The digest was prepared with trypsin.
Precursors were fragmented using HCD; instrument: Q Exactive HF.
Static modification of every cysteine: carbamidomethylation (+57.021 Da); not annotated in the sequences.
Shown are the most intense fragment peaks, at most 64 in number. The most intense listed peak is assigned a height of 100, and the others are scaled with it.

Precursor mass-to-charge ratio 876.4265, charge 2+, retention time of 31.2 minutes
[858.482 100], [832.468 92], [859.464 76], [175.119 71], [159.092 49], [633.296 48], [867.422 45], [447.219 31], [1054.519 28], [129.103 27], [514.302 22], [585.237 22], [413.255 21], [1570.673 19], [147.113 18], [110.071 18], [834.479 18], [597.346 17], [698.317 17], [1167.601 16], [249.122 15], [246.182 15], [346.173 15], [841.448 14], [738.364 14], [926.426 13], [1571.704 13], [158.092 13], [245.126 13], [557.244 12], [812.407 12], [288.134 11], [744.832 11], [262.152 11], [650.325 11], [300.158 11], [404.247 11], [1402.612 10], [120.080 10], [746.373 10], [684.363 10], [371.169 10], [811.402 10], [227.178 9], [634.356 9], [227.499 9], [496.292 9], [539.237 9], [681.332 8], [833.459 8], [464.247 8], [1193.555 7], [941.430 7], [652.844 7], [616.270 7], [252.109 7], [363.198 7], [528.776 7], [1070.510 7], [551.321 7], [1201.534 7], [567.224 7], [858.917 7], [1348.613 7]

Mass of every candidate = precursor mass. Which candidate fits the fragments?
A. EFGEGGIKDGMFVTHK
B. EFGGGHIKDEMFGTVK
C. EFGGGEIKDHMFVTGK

Which one? B, EFGGGHIKDEMFGTVK.

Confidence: confident, 99%
Ion assignments: 110.071: immonium H | 120.080: immonium F | 129.103: y1-H2O | 147.113: y1 | 246.182: y2 | 249.122: a2 | 252.109: internal GGH | 404.247: y4 | 551.321: y5 | 557.244: a6 | 567.224: b6-H2O | 585.237: b6 | 652.844: y11^2+ | 698.317: b7 | 738.364: y14^2+ | 744.832: b14-H2O^2+ | 811.402: y7 | 867.422: parent-H2O^2+ | 926.426: y8 | 941.430: b9 | 1054.519: y9 | 1070.510: b10 | 1167.601: y10 | 1201.534: b11 | 1348.613: b12